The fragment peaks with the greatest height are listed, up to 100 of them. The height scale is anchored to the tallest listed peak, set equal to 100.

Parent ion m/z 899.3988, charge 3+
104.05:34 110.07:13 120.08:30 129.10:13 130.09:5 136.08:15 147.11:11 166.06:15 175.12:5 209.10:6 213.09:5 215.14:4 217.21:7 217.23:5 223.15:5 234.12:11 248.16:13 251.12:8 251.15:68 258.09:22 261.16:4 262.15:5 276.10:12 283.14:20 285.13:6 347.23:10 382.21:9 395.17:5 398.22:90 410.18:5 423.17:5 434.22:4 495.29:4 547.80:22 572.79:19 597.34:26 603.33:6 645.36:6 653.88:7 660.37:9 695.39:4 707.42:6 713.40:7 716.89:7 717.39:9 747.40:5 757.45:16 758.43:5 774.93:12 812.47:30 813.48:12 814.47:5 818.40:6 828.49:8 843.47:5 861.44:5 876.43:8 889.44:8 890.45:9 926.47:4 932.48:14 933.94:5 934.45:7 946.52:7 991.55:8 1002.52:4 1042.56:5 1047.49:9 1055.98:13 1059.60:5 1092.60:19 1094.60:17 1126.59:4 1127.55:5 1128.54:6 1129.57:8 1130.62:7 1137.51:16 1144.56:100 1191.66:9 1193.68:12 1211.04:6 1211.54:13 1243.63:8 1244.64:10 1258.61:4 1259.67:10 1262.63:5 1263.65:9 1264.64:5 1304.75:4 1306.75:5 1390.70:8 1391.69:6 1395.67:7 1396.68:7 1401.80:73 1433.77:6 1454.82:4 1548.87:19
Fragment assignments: y1 +K (147.11), y2 +T (248.16), y3 +V (347.23), y9 (1129.57), y10 +E (1258.61), y11 +H (1395.67), y15++ (876.43), y16++ +D (933.94), y18++ +DE (1055.98), y19++ +Y (1137.51), y20++ +F (1211.04), b3 +GSM (276.10), b4 +F (423.17), y1-H2O (129.10), y1-NH3 (130.09), b3-H2O (258.09), a4 (395.17), immonium M (104.05), immonium H (110.07), immonium F (120.08), immonium Y (136.08), y16++ isotope (934.45), y20++ isotope (1211.54), y11 isotope (1396.68)
Best candidate: GSMFYDEDGDLAHEFYEETIVTK
Chance of being right: 99%
Modified residues: none
Formula: C120H170N26O43S
Calculated mass: 2695.1636 Da
Share of listed intensity explained: 23%
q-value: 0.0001
Protein match: Tumor suppressor candidate 2 (TUSC2, O75896)
Position in protein: 49-71
Precursor neutral mass: 2695.175 Da
Probably mixed in: IHFPLVTYAPIISAEK (2+), giving b2 (251.15), b3 (398.22), y4 (434.22), b6 (707.42), y7 (757.45), y8 (828.49), y9 (991.55), y10 (1092.60), y11 (1191.66), y12 (1304.75), y13 (1401.80), y14 (1548.87)

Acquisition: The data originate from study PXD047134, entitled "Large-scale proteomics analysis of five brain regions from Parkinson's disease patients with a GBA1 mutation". The sample comes from Homo sapiens. Enzymatic digestion was performed using trypsin. Fragmentation by HCD; spectra measured on Q Exactive HF.